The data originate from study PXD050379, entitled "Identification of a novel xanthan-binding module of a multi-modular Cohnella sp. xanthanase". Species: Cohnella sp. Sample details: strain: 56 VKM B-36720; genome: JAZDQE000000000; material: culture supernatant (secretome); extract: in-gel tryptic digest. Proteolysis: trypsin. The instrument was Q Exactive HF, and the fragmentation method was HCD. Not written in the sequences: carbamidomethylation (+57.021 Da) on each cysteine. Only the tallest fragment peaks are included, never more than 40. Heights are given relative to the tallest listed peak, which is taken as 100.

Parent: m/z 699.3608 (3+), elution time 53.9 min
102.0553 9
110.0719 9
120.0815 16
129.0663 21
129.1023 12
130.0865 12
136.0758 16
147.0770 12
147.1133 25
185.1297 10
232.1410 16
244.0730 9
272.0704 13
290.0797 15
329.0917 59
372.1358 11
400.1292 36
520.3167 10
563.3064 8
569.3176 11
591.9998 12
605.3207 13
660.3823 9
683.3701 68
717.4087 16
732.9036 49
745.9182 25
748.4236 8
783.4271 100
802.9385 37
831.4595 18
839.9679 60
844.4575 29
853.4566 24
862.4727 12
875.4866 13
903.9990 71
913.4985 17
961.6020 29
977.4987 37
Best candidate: ECGALTVGVVTRPFTFEGR
Confidence: probable, 90%
Modified residues: only the fixed ones
Elemental formula: C92H146N26O28S
Precursor error: +4.1 ppm
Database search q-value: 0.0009
Neutral mass: 2095.061 Da
Annotated peaks: 232.1410 is y2+, 605.3207 is y10++, 683.3701 is y12++, 732.9036 is y13++, 783.4271 is y14++, 839.9679 is y15++, 875.4866 is y16++, 903.9990 is y17++, 290.0797 is b2+, 831.4595 is y15-NH3++, 272.0704 is b2-H2O+, 329.0917 is b3-H2O+, 400.1292 is b4-H2O+, 102.0553 is a1+, 129.0663 is int. GA, 185.1297 is int. AL, 120.0815 is imm. F